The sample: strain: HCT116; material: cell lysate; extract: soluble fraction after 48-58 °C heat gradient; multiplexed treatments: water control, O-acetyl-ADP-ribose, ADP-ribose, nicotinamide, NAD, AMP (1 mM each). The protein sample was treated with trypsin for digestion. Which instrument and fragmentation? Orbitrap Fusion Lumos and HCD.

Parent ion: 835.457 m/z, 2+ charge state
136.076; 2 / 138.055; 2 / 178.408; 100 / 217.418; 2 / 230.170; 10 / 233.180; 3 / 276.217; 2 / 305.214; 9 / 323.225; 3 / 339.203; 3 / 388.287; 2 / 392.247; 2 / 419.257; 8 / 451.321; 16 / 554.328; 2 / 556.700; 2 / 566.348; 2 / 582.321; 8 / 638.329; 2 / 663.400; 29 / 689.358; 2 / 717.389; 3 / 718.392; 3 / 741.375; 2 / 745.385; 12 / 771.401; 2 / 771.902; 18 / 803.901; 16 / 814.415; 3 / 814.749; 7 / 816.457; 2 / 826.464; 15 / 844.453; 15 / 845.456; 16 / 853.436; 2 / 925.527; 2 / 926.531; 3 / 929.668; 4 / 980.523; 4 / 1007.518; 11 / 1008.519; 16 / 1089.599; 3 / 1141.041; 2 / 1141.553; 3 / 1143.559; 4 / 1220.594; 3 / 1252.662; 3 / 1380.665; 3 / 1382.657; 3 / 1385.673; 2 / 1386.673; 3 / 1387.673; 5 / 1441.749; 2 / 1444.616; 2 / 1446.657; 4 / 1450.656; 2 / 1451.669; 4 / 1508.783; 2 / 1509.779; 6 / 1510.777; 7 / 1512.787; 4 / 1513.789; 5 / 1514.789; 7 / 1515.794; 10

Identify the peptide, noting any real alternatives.
[TMTpro]-NYYVYPDK[TMTpro]
Assignment confidence: very strong, 99%

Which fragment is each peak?
y1 at 451.321, y2 at 566.348, y3 at 663.400, y4 at 826.464, y5 at 925.527, b1 at 419.257, b2 at 582.321, b3 at 745.385, b4 at 844.453, b5 at 1007.518, a2 at 554.328, a3 at 717.389, a4 at 816.457, imm(Y) at 136.076, cleaved tag at 305.214

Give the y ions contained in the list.
y1, y2, y3, y4 and y5.

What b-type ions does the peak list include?
b1, b2, b3, b4 and b5.